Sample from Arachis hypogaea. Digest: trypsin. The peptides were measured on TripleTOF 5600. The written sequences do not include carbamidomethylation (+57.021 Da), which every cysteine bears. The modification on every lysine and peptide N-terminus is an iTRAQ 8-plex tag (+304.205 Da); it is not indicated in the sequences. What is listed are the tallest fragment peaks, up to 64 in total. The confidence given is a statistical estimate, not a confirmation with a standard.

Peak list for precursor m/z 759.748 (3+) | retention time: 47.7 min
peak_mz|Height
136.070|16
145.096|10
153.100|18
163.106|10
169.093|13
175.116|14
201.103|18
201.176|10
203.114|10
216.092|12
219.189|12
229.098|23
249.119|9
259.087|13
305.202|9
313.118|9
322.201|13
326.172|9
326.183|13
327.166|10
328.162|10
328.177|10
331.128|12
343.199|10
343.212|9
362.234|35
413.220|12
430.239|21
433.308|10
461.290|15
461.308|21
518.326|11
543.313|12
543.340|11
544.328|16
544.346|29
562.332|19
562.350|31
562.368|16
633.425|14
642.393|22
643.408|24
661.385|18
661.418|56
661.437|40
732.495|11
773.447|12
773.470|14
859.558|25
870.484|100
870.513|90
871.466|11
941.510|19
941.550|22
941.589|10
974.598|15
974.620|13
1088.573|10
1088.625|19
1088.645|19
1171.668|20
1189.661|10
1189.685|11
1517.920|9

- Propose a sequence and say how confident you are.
  GVTVVVDNTFAPMVLSPAR 99%

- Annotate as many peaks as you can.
  175.116 -> y1 +R, 343.212 -> y3 +PA, 430.239 -> y4 +S, 642.393 -> y6 +VL, 773.447 -> y7 +M, 870.484 -> y8 +P, 941.510 -> y9 +A, 1088.573 -> y10 +F, 362.234 -> b1 +G, 461.308 -> b2 +V, 562.350 -> b3 +T, 661.418 -> b4 +V, 859.558 -> b6 +VV, 974.598 -> b7 +D, 1088.625 -> b8 +N, 1189.661 -> b9 +T, 326.183 -> y3-NH3, 413.220 -> y4-NH3, 544.346 -> b3-H2O, 643.408 -> b4-H2O, 1171.668 -> b9-H2O, 433.308 -> a2, 633.425 -> a4

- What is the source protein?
  Methionine gamma-lyase (Ahy_B09g097316, A0A444XPF7), residues 211 to 229.

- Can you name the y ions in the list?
  y1, y3, y4, y6, y7, y8, y9 and y10.